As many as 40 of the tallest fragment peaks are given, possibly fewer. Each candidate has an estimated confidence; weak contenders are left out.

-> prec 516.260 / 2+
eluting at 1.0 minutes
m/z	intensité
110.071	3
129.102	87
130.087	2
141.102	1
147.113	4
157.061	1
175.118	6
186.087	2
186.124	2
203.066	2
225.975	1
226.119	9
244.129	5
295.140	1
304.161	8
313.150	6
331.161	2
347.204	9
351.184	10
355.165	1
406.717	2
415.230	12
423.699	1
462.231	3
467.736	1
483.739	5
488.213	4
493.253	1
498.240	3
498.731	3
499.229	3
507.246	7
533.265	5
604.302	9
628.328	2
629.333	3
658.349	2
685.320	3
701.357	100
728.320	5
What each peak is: 175.118 = y1, 203.066 = b2, 244.129 = internal DK, 313.150 = b3-H2O, 331.161 = b3, 347.204 = y3, 351.184 = y7²⁺, 406.717 = y8-NH3²⁺, 415.230 = y8²⁺, 462.231 = y4, 533.265 = y5, 604.302 = y6, 685.320 = b7, 701.357 = y7
Sequence: SDKPAADTAR
Match probability: 0.99
Other candidates: none
PTMs: none
Chemical formula: C41H70N14O17
Theoretical neutral mass: 1030.5043 Da
Matched intensity: 51%
Bond coverage: 7 of 9
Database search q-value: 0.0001

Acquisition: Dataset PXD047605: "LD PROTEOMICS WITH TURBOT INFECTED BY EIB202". Derived from Scophthalmus maximus. Experimental condition: material: liver lipid droplets; time: 48 hours post-injection; treatment: PBS injection (control). enzyme=trypsin. The instrument in this experiment was Q Exactive HF; ions were fragmented by HCD.